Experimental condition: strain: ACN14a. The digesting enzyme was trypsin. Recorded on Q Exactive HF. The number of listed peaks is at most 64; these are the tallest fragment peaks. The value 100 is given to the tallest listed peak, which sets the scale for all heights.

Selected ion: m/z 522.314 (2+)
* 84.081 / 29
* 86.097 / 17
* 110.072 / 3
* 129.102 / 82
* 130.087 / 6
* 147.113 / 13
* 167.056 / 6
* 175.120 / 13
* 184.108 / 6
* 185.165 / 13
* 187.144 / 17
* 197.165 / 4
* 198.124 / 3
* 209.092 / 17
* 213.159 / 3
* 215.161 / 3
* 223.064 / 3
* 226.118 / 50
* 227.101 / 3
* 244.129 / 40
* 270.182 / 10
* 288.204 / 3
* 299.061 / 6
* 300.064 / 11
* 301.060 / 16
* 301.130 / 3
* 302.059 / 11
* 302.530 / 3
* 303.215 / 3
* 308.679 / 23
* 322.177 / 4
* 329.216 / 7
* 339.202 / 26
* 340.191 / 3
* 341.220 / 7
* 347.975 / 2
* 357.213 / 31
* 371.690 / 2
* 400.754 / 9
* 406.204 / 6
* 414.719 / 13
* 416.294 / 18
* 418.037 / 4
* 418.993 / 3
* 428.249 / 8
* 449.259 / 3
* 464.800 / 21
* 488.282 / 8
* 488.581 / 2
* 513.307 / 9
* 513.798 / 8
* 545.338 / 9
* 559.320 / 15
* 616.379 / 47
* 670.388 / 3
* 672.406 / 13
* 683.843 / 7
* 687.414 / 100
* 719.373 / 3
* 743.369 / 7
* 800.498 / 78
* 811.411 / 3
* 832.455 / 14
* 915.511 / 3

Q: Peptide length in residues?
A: A total of 9 residues.

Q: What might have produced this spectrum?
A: {"DKLAAELRK": "almost certain"}

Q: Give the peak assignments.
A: y1 = 147.11, y2 = 303.22, y3 = 416.29, y4 = 545.34, y5 = 616.38, y6 = 687.41, y7 = 800.50, y7^2 = 400.75, y8^2 = 464.80, b2 = 244.13, b3 = 357.21, b4 = 428.25, b8^2 = 449.26, y1-H2O = 129.10, y1-NH3 = 130.09, y6-NH3 = 670.39, b2-H2O = 226.12, b2-NH3 = 227.10, b3-H2O = 339.20, b3-NH3 = 340.19, a3 = 329.22, parent-H2O^2 = 513.31, parent-NH3^2 = 513.80, imm(K-NH3) = 84.08, imm(L/I) = 86.10

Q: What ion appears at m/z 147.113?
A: The ion at m/z 147.113 is y1, corresponding to the last residue (K), charge 1+.